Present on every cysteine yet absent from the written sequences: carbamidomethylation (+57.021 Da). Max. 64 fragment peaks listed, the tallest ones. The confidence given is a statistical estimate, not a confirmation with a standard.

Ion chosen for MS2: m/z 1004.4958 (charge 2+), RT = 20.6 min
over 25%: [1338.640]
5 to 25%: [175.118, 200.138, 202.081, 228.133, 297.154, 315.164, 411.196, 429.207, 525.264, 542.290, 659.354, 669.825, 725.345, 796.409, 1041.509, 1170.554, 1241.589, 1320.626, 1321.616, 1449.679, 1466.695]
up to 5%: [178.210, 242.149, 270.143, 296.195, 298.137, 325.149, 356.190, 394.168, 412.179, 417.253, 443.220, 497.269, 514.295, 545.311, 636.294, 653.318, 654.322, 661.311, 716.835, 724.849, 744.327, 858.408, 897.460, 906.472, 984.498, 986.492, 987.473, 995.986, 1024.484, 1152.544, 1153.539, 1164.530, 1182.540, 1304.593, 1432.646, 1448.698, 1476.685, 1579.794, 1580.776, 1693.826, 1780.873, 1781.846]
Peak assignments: y1+ (175.12); a2+ (200.14); internal SN (202.08); b2+ (228.13); internal LQ (242.15); b3-H2O+ (297.15); b3-NH3+ (298.14); b3+ (315.16); internal NLQ (356.19); b4-H2O+ (411.20); b4-NH3+ (412.18); y3+ (417.25); b4+ (429.21); internal SNLQ (443.22); a5+ (514.30); b5-NH3+ (525.26); b5+ (542.29); y4+ (545.31); b6-NH3+ (653.32); y5+ (659.35); y12-NH3++ (661.31); y12++ (669.83); y13-H2O++ (724.85); y13-NH3++ (725.35); y6+ (796.41); y7+ (897.46); y8+ (984.50); parent-NH3++ (995.99); y9-NH3+ (1024.48); y9+ (1041.51); y10-H2O+ (1152.54); y10-H2O+ isotope (1153.54); y10+ (1170.55); y11+ (1241.59); y12-H2O+ (1320.63); y12-NH3+ (1321.62); y12+ (1338.64); y13-H2O+ (1448.70); y13-NH3+ (1449.68); y13+ (1466.70); y14+ (1579.79); y15+ (1693.83)
Candidate peptides:
1. NLSNLQPAEGSTHNQNKR (99%)
Theoretical neutral mass: 2006.9882 Da
Precursor error: -5.6 ppm
Bond coverage: 15 of 17
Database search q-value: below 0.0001
From protein: Large ribosomal subunit protein uL15 (rplO, A5FN02)
Residues: 2-19
Organism: Flavobacterium johnsoniae
Neutral mass: 2006.977 Da
Order taken from the database: N1-L2, N16-K17

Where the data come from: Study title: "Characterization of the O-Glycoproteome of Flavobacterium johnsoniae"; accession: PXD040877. Biological source: Flavobacterium johnsoniae UW101. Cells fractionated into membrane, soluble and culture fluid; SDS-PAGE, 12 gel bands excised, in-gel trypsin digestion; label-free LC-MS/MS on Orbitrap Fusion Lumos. Sample details: strain: UW101; material: soluble fraction; extract: SDS-PAGE gel bands, trypsin digest. The protein sample was treated with trypsin for digestion. Spectra from Orbitrap Fusion Lumos.